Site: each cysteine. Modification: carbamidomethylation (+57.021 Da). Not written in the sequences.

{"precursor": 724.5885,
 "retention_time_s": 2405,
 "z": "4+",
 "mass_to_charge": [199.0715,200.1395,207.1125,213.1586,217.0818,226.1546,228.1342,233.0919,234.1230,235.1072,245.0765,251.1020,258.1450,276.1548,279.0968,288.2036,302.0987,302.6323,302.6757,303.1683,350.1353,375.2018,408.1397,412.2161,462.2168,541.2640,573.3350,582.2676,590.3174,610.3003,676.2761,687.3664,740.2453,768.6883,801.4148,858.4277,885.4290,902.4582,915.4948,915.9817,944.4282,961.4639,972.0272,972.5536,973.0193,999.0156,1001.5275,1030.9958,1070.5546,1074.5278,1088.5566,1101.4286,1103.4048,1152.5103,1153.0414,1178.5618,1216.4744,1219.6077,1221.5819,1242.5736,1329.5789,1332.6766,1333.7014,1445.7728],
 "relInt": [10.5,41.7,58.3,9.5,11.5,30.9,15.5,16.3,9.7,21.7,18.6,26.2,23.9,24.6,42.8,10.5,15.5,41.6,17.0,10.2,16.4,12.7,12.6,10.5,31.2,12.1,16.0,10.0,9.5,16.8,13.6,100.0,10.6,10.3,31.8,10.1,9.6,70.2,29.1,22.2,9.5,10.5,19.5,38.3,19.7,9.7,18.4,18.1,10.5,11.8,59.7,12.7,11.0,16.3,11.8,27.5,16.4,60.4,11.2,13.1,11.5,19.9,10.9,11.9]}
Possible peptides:
1. IAYDEGWM[Oxidation]AEHMLIMSVTNPKGEEK - 50%
2. IAYDEGWMAEHM[Oxidation]LIMSVTNPKGEEK - 45%
Precursor neutral mass: 2894.325 Da
Marked peaks for the leading candidate: 687.3664 y6, 902.4582 y8, 1219.6077 y11, 1088.5566 y10, 801.4148 y7, 462.2168 y4, 276.1548 y2, 258.1450 y2-H2O, 1332.6766 y12, 1001.5275 y9, 1030.9958 y18++, 610.3003 y11++, 350.1353 internal-AYD, 302.0987 internal-DEG, 408.1397 internal-YDE, 541.2640 internal-PKGEE, 1445.7728 y13, 1070.5546 y10-H2O, 412.2161 internal-VTNP, 768.6883 y20+++, 885.4290 y8-NH3, 590.3174 y5

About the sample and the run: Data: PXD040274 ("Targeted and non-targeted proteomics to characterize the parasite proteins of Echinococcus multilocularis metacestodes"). Biological source: Echinococcus multilocularis. Sample conditions: material: metacestode vesicle tissue; method: nanoLC C18, Q Exactive, data-dependent label-free. Proteins were subjected to digestion with trypsin. Fragmentation = HCD.